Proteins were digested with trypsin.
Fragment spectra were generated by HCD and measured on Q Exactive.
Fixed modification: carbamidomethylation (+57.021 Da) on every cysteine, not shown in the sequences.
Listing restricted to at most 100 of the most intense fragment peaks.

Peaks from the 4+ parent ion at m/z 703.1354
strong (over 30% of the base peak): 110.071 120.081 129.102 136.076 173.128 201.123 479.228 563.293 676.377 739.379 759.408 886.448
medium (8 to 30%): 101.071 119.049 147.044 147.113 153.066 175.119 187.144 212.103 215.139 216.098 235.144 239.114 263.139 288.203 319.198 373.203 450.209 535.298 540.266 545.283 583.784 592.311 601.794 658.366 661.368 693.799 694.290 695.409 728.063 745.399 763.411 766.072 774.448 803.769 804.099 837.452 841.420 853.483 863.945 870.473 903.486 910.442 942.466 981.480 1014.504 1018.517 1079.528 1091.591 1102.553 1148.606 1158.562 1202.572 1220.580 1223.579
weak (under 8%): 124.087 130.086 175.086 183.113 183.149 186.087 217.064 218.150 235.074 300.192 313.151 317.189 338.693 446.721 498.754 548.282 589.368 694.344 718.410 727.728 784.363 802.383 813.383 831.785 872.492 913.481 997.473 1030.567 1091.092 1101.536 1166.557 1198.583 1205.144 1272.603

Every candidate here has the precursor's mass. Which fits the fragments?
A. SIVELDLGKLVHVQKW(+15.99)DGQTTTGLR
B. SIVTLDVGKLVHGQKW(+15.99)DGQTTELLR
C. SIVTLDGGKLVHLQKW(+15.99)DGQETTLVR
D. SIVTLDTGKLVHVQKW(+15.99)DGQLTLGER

Best fit: C
The b and y ions that match come to 8 for A, 12 for B, 18 for C and 11 for D.

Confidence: fairly high
Explained peaks: 101.07 [imm. Q], 110.07 [imm. H], 173.13 [a2], 175.12 [y1], 183.11 [b2-H2O], 201.12 [b2], 300.19 [b3], 589.37 [y5], 601.79 [y10-H2O++], 718.41 [y6], 727.73 [y19+++], 728.06 [y19+++ M+1], 766.07 [y20+++], 803.77 [y21+++], 804.10 [y21+++ M+1], 837.45 [y22+++], 853.48 [b9-H2O], 863.95 [y14++], 870.47 [y23+++], 903.49 [y8], 913.48 [y15++], 1018.52 [y9], 1091.09 [y19++], 1091.59 [y19++ M+1], 1148.61 [y20++], 1202.57 [y10-H2O], 1205.14 [y21++], 1220.58 [y10]